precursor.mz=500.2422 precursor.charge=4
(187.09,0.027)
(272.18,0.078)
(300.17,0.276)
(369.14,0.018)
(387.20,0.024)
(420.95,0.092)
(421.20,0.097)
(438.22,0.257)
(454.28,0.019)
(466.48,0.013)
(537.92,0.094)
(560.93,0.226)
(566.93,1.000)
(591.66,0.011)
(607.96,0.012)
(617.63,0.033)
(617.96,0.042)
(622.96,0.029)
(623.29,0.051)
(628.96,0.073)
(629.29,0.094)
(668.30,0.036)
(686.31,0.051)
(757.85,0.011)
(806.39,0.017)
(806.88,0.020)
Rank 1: LWSPSDERGNEC[+57.0215]LLGHK
Posterior probability: 0.90
PTMs: carbamidomethylation on C12
Theoretical neutral mass: 1996.9425 Da
Intensity explained: 76%
Backbone bonds with an ion: 6 of 16
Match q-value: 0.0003
Taxon: Mus musculus
Peaks accounted for: a2 272.18, b2 300.17, b3 387.20, y11+++ 438.22, y4 454.28, y14+++ 537.92, y15+++ 566.93, y16+++ 628.96, y16+++ isotope 629.29, b6-H2O 668.30, b6 686.31, y13++ 757.85, y14++ 806.39, y14++ isotope 806.88

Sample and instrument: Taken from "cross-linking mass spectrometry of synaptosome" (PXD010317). Sample organism: Mus musculus. Cleaved with trypsin. MS/MS on LTQ Orbitrap Elite, fragmentation by CID.